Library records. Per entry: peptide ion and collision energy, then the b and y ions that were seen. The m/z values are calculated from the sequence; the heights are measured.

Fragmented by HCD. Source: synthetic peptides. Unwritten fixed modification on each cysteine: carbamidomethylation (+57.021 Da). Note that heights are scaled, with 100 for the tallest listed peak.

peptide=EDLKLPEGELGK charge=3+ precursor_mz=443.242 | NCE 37
147.1128	28	y1
159.1128	1	y3(2+)
204.1343	100	y2
245.0768	6	b2
252.1448	1	y5(2+)
317.2183	71	y3
358.1609	1	b3
365.1925	25	y7(2+)
421.7346	1	y8(2+)
446.2609	8	y4
485.7820	1	y9(2+)
503.2824	64	y5
599.3399	4	b5
632.3250	23	y6
729.3777	37	y7
842.4618	7	y8
970.5568	1	y9

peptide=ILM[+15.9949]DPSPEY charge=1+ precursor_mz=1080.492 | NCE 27
227.1754	9	b2
311.1237	2	y2
374.2108	15	b3
408.1765	100	y3
489.2378	39	b4
495.2086	14	y4
586.2905	8	b5
592.2613	81	y5
673.3225	37	b6
707.2883	22	y6
770.3753	2	b7
854.3237	9	y7
899.4179	14	b8
967.4077	3	y8

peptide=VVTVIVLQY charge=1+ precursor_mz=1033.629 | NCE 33
199.1441	24	b2
300.1918	59	b3
310.1397	9	y2
399.2602	83	b4
423.2238	3	y3
512.3442	100	b5
611.4127	19	b6
724.4968	2	b7

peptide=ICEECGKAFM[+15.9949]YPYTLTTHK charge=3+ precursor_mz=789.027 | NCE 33
147.1128	20	y1
274.1220	67	b2
284.1717	40	y2
385.2194	25	y3
403.1646	12	b3
480.7611	19	y8(2+)
486.2671	31	y4
532.2072	5	b4
562.2928	5	y9(2+)
599.3511	16	y5
700.3988	37	y6
837.4214	6	y14(2+)
863.4622	25	y7
917.4368	11	y15(2+)
948.3914	8	b8
960.5149	100	y8
981.9581	9	y16(2+)
1046.4794	25	y17(2+)
1123.5782	29	y9
1126.4946	14	y18(2+)
1270.6136	9	y10
1405.5585	4	b11
1417.6820	8	y11
1488.7191	10	y12

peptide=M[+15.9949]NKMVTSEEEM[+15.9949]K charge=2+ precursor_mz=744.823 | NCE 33
262.0856	46	b2
294.1482	99	y2
390.1806	46	b3
552.2334	47	y4
620.2895	78	b5
671.3049	44	y11(2+)
869.3557	62	y7
968.4241	45	y8
1099.4646	100	y9

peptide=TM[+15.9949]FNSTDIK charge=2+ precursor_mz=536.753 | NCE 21
147.1128	12	y1
249.0903	62	b2
260.1969	34	y2
375.2238	3	y3
396.1588	10	b3
412.7111	1	y7(2+)
476.2715	4	y4
486.2288	17	y8(2+)
510.2017	5	b4
563.3035	9	y5
597.2337	2	b5
677.3464	18	y6
698.2814	1	b6
813.3083	14	b7
824.4149	100	y7
926.3924	3	b8
971.4503	3	y8

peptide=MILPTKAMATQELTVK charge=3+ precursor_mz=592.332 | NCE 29
147.1128	18	y1
245.1318	60	b2
246.1812	4	y2
347.2289	5	y3
358.2159	7	b3
409.7346	2	y7(2+)
460.3130	5	y4
589.3555	5	y5
610.3394	14	y11(2+)
660.8632	14	y12(2+)
709.3896	100	y13(2+)
755.4484	4	b7
765.4069	6	b14(2+)
765.9316	96	y14(2+)
814.9412	2	b15(2+)
818.4618	14	y7
822.4737	9	y15(2+)
889.4989	14	y8
957.5260	3	b9
1020.5394	12	y9
1091.5765	15	y10
1320.7191	3	y12

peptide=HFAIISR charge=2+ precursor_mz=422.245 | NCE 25
175.1190	5	y1
244.6632	1	y4(2+)
262.1510	2	y2
285.1346	48	b2
353.7159	1	y6(2+)
356.1717	5	b3
375.2350	6	y3
469.2558	4	b4
488.3191	13	y4
559.3562	100	y5
582.3398	2	b5
669.3719	1	b6
706.4246	83	y6

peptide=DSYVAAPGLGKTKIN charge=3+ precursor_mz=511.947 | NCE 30
133.0608	5	y1
203.0663	7	b2
246.1448	2	y2
366.1296	10	b3
374.2398	1	y3
387.2476	1	y7(2+)
415.7584	2	y8(2+)
464.2847	100	y9(2+)
465.1980	3	b4
475.2875	2	y4
499.8033	26	y10(2+)
535.3218	41	y11(2+)
536.2351	1	b5
584.8561	23	y12(2+)
603.3824	1	y5
660.4039	8	y6
666.3877	5	y13(2+)
701.3904	1	b14(2+)
773.4880	2	y7
830.5094	3	y8
927.5622	12	y9
998.5993	1	y10
1069.6365	1	y11

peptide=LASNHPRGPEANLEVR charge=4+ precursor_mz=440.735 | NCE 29
175.1190	81	y1
185.1284	23	b2
274.1874	85	y2
403.2299	77	y3
415.5425	6	b12(3+)
453.2372	9	b13(3+)
458.9128	11	y12(3+)
523.2623	18	b5
525.9377	52	y14(3+)
529.2742	10	b15(3+)
530.2701	51	b10(2+)
549.6168	95	y15(3+)
565.7887	52	b11(2+)
619.3360	60	y11(2+)
622.8102	100	b12(2+)
630.3569	14	y5
687.8655	21	y12(2+)

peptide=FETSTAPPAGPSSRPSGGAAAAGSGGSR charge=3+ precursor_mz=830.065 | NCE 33
175.1190	4	y1
262.1510	1	y2
277.1183	9	b2
378.1660	5	b3
591.2845	2	y7
637.2828	3	b6
765.3744	4	y18(2+)
793.8851	9	y19(2+)
829.4037	3	y20(2+)
861.4173	2	y11
877.9301	19	y21(2+)
878.4185	17	b19(2+)
918.4388	10	y12
926.4564	100	y22(2+)
961.9750	17	y23(2+)
1012.4988	6	y24(2+)
1013.4849	4	b23(2+)
1056.0149	5	y25(2+)
1056.4996	5	b11
1057.0009	4	b24(2+)
1102.5236	4	y14
1106.5387	8	y26(2+)

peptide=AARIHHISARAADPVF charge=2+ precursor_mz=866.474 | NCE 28
299.1826	1	b3
362.2074	1	y3
549.3256	1	b5
557.3231	1	b10(2+)
592.8416	1	b11(2+)
628.3602	1	b12(2+)
685.8737	100	b13(2+)
686.3845	40	b6
775.4097	1	y7
783.9342	2	b15(2+)
795.4366	1	y14(2+)
799.4686	1	b7
933.4789	1	y9
957.5377	1	b9
1046.5629	1	y10
1183.6218	1	y11
1370.7400	1	b13
1433.7648	1	y13